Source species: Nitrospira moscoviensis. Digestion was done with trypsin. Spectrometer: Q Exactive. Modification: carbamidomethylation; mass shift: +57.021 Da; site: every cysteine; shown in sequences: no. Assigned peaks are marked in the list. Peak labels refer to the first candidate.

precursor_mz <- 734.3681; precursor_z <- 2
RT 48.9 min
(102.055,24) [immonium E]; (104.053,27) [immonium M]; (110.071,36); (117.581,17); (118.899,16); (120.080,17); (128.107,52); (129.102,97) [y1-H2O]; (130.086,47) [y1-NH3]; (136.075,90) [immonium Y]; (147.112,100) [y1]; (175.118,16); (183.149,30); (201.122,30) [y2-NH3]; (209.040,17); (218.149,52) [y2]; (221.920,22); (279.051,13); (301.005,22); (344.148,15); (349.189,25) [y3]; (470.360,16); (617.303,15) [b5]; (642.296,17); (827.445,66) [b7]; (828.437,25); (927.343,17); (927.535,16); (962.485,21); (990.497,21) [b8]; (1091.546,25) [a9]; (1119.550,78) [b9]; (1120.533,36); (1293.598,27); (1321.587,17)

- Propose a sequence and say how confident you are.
  - LREMSPLYEMAK (confidence 99%)

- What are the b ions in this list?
  b5, b7, b8 and b9.